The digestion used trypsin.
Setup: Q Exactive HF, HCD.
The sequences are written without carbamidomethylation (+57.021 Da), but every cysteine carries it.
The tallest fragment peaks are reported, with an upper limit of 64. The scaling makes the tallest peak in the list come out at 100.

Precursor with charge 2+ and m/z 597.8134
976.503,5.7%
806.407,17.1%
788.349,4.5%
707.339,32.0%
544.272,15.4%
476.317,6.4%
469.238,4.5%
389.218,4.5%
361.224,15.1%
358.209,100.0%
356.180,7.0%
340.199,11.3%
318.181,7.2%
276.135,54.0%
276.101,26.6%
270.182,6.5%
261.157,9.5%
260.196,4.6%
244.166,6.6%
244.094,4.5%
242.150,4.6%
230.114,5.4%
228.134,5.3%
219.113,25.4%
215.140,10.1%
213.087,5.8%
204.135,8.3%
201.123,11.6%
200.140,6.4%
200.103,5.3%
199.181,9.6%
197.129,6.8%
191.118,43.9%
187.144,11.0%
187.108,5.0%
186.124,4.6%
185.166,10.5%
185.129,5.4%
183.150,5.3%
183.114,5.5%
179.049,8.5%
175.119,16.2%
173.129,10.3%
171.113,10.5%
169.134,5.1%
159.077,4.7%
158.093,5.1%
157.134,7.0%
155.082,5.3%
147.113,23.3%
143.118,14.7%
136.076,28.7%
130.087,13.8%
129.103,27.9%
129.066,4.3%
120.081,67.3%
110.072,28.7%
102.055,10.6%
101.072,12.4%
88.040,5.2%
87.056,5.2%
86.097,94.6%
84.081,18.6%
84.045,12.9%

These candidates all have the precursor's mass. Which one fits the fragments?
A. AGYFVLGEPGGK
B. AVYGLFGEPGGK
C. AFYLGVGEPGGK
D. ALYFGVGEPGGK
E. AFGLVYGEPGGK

E
b and y ions matched to peaks: 6 for A, 6 for B, 7 for C, 6 for D and 11 for E.

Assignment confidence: 0.99
Ions assigned: imm. E-H2O = 84.045; imm. K-NH3 = 84.081; imm. L/I = 86.097; imm. E = 102.055; imm. F = 120.081; y1-H2O = 129.103; y1-NH3 = 130.087; imm. Y = 136.076; GL-CO internal = 143.118; y1 = 147.113; PG internal = 155.082; GL internal = 171.113; y2-H2O = 186.124; y2-NH3 = 187.108; a2 = 191.118; y2 = 204.135; b2 = 219.113; y3 = 261.157; GLV internal = 270.182; b3 = 276.135; FGL internal = 318.181; y4-H2O = 340.199; y4 = 358.209; a4 = 361.224; b4 = 389.218; y5-H2O = 469.238; y6 = 544.272; y7 = 707.339; y8 = 806.407; y10 = 976.503